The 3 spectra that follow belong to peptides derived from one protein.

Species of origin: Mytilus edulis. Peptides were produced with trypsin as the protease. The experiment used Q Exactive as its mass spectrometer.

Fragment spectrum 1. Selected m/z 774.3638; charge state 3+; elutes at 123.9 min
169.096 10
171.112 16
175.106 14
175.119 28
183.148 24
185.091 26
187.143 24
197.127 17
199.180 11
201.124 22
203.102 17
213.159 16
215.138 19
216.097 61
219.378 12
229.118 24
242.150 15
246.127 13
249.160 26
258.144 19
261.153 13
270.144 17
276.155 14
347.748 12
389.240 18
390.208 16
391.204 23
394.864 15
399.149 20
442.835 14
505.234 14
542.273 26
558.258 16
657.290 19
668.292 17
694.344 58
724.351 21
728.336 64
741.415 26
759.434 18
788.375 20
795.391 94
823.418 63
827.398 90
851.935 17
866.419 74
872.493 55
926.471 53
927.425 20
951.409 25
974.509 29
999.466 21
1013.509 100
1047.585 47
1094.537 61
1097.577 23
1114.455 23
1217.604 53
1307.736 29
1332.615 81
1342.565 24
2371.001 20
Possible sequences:
#1 TTDEDKFNYLDLATSSMLEK, high
Annotated peaks:
175.106,a2
185.091,b2-H2O
203.102,b2
258.144,y2-H2O
276.155,y2
389.240,y3
694.344,y6
728.336,b12^2
795.391,y7
866.419,y8
951.409,b8
1094.537,y10
1114.455,b9
1342.565,b11

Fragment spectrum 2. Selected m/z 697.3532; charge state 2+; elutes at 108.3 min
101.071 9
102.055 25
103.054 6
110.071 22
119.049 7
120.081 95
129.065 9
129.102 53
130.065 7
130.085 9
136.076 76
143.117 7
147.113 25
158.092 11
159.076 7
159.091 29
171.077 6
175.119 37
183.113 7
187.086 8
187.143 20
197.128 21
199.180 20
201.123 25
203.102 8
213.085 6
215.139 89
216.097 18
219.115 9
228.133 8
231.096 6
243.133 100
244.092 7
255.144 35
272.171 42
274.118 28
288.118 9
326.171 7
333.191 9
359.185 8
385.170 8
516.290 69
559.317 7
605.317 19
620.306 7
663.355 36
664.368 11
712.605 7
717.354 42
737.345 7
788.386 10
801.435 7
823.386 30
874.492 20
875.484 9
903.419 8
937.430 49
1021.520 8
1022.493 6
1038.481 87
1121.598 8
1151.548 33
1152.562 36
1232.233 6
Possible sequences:
#1 LEITNC(+57.02)FPFPR, high
Annotated peaks:
102.055,E immonium
120.081,F immonium
158.092,y1-NH3
175.119,y1
215.139,a2
216.097,internal-TN
243.133,b2
255.144,y2-NH3
272.171,y2
516.290,y4
663.355,y5
823.386,y6
937.430,y7
1038.481,y8
1151.548,y9

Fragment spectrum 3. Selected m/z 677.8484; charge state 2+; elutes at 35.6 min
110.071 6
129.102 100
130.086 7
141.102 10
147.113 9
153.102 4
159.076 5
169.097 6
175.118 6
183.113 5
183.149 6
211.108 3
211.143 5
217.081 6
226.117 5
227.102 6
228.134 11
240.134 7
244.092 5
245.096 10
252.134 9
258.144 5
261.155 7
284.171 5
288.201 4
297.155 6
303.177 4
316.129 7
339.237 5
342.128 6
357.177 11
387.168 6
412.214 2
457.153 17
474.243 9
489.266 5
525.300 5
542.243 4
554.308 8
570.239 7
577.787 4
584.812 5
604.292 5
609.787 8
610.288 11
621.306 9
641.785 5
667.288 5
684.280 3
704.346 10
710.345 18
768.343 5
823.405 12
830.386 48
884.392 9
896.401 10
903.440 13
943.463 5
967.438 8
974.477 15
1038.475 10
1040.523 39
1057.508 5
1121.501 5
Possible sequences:
#1 GEKPLPEDDINK, high
Annotated peaks:
129.102,y1-H2O
130.086,y1-NH3
147.113,y1
159.076,a2
261.155,y2
297.155,b3-H2O
339.237,internal-KPL
342.128,internal-PED
412.214,b4
457.153,internal-PEDD
489.266,y4
525.300,b5
570.239,internal-PEDDI
584.812,y10^2
604.292,y5
667.288,internal-PLPEDD
684.280,internal-PEDDIN
830.386,y7
943.463,y8
1040.523,y9
Probably co-isolated: APM(+15.99)AAQM(+15.99)FGNAGR [z=2] - b2 169.097, y1 175.118, y3 303.177, b3 316.129, b4 387.168, y5 474.243, y6 621.306, y7 768.343, y8 896.401, y9 967.438, y10 1038.475

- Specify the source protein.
  Eukaryotic translation initiation factor 3 subunit H (MEDL_46888, A0A8S3TZM4).

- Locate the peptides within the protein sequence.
  LEITNCFPFPR (52-62), TTDEDKFNYLDLATSSMLEK (197-216), GEKPLPEDDINK (267-278).

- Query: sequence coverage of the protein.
  A total of 43 of 329 residues (13%).